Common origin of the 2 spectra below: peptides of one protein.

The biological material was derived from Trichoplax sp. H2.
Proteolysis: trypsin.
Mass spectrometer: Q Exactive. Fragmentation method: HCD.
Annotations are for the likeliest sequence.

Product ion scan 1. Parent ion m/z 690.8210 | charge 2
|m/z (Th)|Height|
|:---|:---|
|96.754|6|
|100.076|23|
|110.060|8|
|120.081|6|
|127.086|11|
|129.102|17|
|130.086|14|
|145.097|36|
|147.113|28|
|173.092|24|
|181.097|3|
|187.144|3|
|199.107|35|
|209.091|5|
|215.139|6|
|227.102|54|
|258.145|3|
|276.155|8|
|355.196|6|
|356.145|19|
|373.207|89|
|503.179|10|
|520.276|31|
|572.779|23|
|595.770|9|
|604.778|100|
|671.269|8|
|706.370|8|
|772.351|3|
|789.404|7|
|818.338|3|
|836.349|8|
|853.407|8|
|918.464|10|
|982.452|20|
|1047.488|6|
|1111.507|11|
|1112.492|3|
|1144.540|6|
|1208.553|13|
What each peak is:
147.113 → y1+
276.155 → y2+
373.207 → y3+
520.276 → y4+
706.370 → y6+
853.407 → y7+
982.452 → y8+
1208.553 → y10+
604.778 → y10++
173.092 → b2+
129.102 → y1-H2O+
130.086 → y1-NH3+
258.145 → y2-H2O+
355.196 → y3-H2O+
572.779 → y10-CH4SO++
595.770 → y10-H2O++
145.097 → a2+
181.097 → internal TP-H2O
199.107 → internal TP
209.091 → internal PE-H2O
227.102 → internal PE
356.145 → internal PEE
503.179 → internal PEEM(ox)
120.081 → imm F
Best candidate: ATPEEM(ox)SVFPEK
Estimated probability: 0.99

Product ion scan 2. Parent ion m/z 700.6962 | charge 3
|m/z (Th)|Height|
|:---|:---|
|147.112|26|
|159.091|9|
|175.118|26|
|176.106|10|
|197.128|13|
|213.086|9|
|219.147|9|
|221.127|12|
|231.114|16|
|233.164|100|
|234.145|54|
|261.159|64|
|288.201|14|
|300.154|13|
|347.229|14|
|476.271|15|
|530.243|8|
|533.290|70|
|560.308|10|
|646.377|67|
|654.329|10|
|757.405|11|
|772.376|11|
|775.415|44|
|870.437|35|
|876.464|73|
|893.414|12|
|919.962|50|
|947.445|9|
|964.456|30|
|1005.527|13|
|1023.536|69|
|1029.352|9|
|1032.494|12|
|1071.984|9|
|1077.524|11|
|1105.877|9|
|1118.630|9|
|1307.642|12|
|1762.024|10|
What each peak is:
147.112 → y1+
234.145 → y2+
347.229 → y3+
476.271 → y4+
533.290 → y5+
646.377 → y6+
775.415 → y7+
876.464 → y8+
1023.536 → y9+
893.414 → b9+
964.456 → b10+
1077.524 → b11+
757.405 → y7-H2O+
1005.527 → y9-H2O+
560.308 → y10-NH3++
1307.642 → b13-H2O+
233.164 → internal LF-CO
261.159 → internal LF
300.154 → internal EIG
Best candidate: LGVNMASGYALFTEIGEISK
Estimated probability: 0.99

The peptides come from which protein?
FAD dependent oxidoreductase domain-containing protein (TRIADDRAFT_64116, B3S2T6, Trichoplax adhaerens).

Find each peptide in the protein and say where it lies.
LGVNMASGYALFTEIGEISK (112-131), ATPEEMSVFPEK (146-157).

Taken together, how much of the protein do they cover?
Residues covered: 32; residues in the protein: 370; coverage: 9%.